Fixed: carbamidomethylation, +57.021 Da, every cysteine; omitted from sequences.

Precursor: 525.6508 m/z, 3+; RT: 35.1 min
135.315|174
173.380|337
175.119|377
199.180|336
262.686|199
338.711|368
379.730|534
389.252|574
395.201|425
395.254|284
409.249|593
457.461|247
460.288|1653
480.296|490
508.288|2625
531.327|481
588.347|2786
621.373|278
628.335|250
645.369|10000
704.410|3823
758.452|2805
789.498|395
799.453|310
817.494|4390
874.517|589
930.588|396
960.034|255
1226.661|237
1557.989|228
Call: GLSHIPVILGGAALTR (very high, 99%)
Modified residues: none | Formula: C71H123N21O19 | Calculated mass: 1573.9304 Da | Share of listed intensity explained: 88% | Backbone bonds with an ion: 10 of 15 | Protein's organism: Ferrimicrobium acidiphilum | Precursor neutral mass: 1573.931 Da | Order not fixed by the main ion series: G1-H4, P6-V7, L14-T15
Ion assignments: 645.369 [y7] | 817.494 [b8] | 704.410 [b7] | 758.452 [y8] | 588.347 [y6] | 508.288 [b5] | 460.288 [y4] | 409.249 [b8²⁺] | 389.252 [y3] | 379.730 [y8²⁺] | 480.296 [a5] | 531.327 [y5] | 395.201 [b4] | 789.498 [a8] | 175.119 [y1]

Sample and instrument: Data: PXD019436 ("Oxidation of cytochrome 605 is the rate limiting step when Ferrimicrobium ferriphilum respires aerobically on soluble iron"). The sample originates from Ferrimicrobium acidiphilum DSM 19497. Recorded for this sample: strain: DSM 19497; material: cells. For digestion, trypsin was used. Setup: Orbitrap Fusion, HCD.